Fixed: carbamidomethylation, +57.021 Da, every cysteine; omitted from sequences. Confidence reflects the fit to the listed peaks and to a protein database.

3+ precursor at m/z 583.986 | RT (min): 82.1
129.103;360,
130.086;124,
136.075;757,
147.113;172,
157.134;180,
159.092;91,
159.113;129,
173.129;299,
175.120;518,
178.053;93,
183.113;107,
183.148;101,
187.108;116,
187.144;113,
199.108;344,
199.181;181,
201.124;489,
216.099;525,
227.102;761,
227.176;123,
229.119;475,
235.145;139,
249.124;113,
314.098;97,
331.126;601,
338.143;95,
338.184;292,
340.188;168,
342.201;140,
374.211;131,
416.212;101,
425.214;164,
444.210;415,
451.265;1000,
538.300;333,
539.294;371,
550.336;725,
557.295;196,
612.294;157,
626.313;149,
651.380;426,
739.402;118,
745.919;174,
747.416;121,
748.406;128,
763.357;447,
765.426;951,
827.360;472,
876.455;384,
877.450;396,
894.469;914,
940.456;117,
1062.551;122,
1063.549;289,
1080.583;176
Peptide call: SQDILLSVENTVIYR, 99%
Modifications: none
Formula: C77H128N20O26
Theoretical neutral mass: 1748.9309 Da
Explained intensity: 69%
Backbone bonds with an ion: 12 of 14
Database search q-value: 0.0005
From protein: Vitamin K-dependent protein S (PROS1, P07225)
Residues: 547-561
Taxon: Homo sapiens
Measured neutral mass: 1748.936 Da
Order not fixed by the main ion series: S1-Q2, S7-V8
Fragment annotation: 451.265 = y3; 765.426 = y6; 894.469 = y7; 136.075 = imm(Y); 550.336 = y4; 331.126 = b3; 216.099 = b2; 175.120 = y1; 201.124 = LS internal; 229.119 = DI internal; 651.380 = y5; 444.210 = b4; 877.450 = y7-NH3; 876.455 = y7-H2O; 173.129 = LS-CO internal; 338.184 = y2; 1063.549 = y9-NH3; 557.295 = b5; 199.181 = IL-CO internal; 1080.583 = y9; 342.201 = DIL internal; 374.211 = y6-H2O++; 159.113 = SV-CO internal; 748.406 = y6-NH3; 227.176 = IL internal; 1062.551 = y9-H2O; 747.416 = y6-H2O; 739.402 = b7-H2O; 187.108 = SV internal; 183.113 = LS-H2O internal; 416.212 = a4; 314.098 = b3-NH3

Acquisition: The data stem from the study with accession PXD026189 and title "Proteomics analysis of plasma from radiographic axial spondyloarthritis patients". Organism(s): Homo sapiens. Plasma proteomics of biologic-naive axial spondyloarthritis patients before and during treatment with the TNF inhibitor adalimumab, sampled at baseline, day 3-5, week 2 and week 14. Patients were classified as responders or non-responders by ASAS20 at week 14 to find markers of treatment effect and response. Experimental condition: material: depleted plasma; time: baseline; treatment: none (pre-treatment); clinical group: axial spondyloarthritis, non-responder. The sample was digested using trypsin. The instrument in this experiment was Q Exactive HF.